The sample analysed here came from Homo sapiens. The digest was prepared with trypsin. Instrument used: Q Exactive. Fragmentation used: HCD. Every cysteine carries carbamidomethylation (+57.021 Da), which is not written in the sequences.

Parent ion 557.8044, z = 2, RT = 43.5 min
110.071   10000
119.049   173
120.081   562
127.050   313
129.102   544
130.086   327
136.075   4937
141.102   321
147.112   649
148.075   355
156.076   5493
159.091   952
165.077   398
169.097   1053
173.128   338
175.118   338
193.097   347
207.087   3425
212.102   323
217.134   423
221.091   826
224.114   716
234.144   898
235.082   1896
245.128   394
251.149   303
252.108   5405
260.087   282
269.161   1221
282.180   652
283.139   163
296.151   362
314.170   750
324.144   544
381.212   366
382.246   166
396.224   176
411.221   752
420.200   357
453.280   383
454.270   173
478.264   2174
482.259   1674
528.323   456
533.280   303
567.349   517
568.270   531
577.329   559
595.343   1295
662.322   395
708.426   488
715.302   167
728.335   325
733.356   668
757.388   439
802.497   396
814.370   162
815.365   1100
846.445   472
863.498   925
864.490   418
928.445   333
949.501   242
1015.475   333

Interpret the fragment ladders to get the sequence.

Precursor: m/z 557.8044; charge: 2+; neutral mass: 1113.594 Da.

y series, read from the C-terminus, beginning at water plus a proton (19.018):
y1 156.076: +137.058 = H
y2 269.161: +113.085 = L/I
y3 382.246: +113.085 = L/I
y4 453.280: +71.034 = A
y? 863.498: +410.218 = residues left unassigned
Final y -> MH+: 251.10 = a gap (could be H + N, in either order)

b series, reading in from the N-terminus, initial value a proton (1.007):
b2 252.108: +251.101 = a gap (could be H + N, in either order)
b4 420.200: +168.092 = a gap (could be A + P, in either order)
b5 533.280: +113.080 = L/I
b6 662.322: +129.042 = E
b7 733.356: +71.034 = A
b8 846.445: +113.089 = L/I
Subtract the last b ion from the whole peptide (MH+, less water): 250.15 = a gap (could be H + L/I, in either order)

Combined: [gap 251.101][gap 168.092]LEALLH. These steps give only the mass of each gap. I and L are not distinguished.

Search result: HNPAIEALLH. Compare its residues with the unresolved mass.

251.101 = HN (calculated 251.102)
168.092 = PA (calculated 168.090)
Its calculated mass is 1113.593 Da, and the precursor gives 1113.594.

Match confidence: almost certain, 99%
Fragment annotation:
mz,ion
156.076,y1+ +H
269.161,y2+ +L
382.246,y3+ +L
453.280,y4+ +A
863.498,y8+
252.108,b2+ +HN
420.200,b4+ +PA
533.280,b5+ +I
662.322,b6+ +E
733.356,b7+ +A
846.445,b8+ +L
251.149,y2-H2O+
235.082,b2-NH3+
224.114,a2+
141.102,internal PA-CO
169.097,internal PA
212.102,internal NP
282.180,internal PAI
283.139,internal NPA
314.170,internal AIE
396.224,internal NPAI
411.221,internal PAIE
482.259,internal PAIEA
595.343,internal PAIEAL
110.071,immonium H